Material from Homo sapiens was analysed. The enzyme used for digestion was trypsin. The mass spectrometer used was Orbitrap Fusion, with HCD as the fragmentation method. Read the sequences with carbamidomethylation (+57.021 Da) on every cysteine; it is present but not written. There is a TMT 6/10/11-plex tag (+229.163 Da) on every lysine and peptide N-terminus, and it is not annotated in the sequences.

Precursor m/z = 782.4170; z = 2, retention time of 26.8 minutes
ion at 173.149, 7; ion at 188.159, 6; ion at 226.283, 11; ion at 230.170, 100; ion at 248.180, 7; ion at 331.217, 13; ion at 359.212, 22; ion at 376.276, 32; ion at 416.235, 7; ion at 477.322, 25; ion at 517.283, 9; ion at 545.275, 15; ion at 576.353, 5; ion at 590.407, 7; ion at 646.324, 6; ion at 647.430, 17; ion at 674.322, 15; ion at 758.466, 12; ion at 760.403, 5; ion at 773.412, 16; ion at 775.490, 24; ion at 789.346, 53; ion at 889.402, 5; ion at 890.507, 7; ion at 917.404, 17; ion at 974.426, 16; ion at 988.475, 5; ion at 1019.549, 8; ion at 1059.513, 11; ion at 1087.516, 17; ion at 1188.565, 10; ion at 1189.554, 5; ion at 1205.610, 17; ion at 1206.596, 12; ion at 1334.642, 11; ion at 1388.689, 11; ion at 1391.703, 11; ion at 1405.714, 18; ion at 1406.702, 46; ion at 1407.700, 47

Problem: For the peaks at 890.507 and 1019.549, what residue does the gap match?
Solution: Gap of 129.042 observed, consistent with residue mass 129.043 for glutamate (E).

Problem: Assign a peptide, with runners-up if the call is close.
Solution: EGQ[+0.9840]EDQGLTK (confidence 99%)

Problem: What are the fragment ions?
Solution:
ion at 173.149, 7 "none"; ion at 188.159, 6 "none"; ion at 226.283, 11 "none"; ion at 230.170, 100 "whole tag"; ion at 248.180, 7 "none"; ion at 331.217, 13 "a_1"; ion at 359.212, 22 "b_1"; ion at 376.276, 32 "y_1"; ion at 416.235, 7 "b_2"; ion at 477.322, 25 "y_2"; ion at 517.283, 9 "a_3"; ion at 545.275, 15 "b_3"; ion at 576.353, 5 "none"; ion at 590.407, 7 "y_3"; ion at 646.324, 6 "a_4"; ion at 647.430, 17 "y_4"; ion at 674.322, 15 "b_4"; ion at 758.466, 12 "y_5-NH3"; ion at 760.403, 5 "none"; ion at 773.412, 16 "p-H2O^2"; ion at 775.490, 24 "y_5"; ion at 789.346, 53 "b_5"; ion at 889.402, 5 "none"; ion at 890.507, 7 "y_6"; ion at 917.404, 17 "b_6"; ion at 974.426, 16 "b_7"; ion at 988.475, 5 "none"; ion at 1019.549, 8 "y_7"; ion at 1059.513, 11 "a_8"; ion at 1087.516, 17 "b_8"; ion at 1188.565, 10 "b_9"; ion at 1189.554, 5 "none"; ion at 1205.610, 17 "y_9"; ion at 1206.596, 12 "none"; ion at 1334.642, 11 "none"; ion at 1388.689, 11 "none"; ion at 1391.703, 11 "none"; ion at 1405.714, 18 "none"; ion at 1406.702, 46 "none"; ion at 1407.700, 47 "none"

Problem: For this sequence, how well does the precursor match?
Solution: A theoretical m/z of 782.4170 puts the error at +0.1 ppm.